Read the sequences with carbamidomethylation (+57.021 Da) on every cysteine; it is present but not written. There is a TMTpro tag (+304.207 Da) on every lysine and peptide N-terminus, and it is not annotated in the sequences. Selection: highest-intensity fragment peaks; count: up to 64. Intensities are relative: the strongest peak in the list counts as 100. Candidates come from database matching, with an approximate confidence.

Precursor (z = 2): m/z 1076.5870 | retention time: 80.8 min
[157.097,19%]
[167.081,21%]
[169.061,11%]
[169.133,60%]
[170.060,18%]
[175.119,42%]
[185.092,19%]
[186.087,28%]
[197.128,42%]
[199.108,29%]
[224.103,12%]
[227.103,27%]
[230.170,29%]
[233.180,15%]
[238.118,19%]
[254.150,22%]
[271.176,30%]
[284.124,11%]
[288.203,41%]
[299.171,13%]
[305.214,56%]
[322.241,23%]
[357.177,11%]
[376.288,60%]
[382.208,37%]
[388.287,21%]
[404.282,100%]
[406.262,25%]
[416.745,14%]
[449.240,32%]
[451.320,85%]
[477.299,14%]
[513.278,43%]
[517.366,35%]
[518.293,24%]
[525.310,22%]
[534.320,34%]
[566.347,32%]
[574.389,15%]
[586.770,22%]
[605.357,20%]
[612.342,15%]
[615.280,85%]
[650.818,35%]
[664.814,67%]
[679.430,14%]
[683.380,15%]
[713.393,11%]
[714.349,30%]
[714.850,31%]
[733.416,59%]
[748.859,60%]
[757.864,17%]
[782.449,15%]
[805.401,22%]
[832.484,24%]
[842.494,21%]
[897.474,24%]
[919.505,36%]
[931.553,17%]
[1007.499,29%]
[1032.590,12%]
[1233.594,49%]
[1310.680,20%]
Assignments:
m/z 451.320: y1 +K
m/z 566.347: y2 +D
m/z 679.430: y3 +I
m/z 842.494: y4 +Y
m/z 404.282: b1 +V
m/z 517.366: b2 +L
m/z 574.389: b3 +G
m/z 919.505: b6 +TED
m/z 1032.590: b7 +L
m/z 1310.680: b9 +YD
m/z 376.288: a1
m/z 305.214: tag ion
Peptide call: VLGTEDLYDYIDK, probability 0.99
Elemental formula: C86[13C]14H156N16[15N]4O31; Calculated mass: 2151.1596 Da; Share of listed intensity explained: 25%; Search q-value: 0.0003; Residues whose order the peaks leave open: T4-D6, Y8-D9

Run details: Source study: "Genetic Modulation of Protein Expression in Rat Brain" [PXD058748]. Biological source: Rattus norvegicus. The sample: material: whole brain. The sample was digested using trypsin. The instrument in this experiment was Orbitrap Fusion; ions were fragmented by HCD.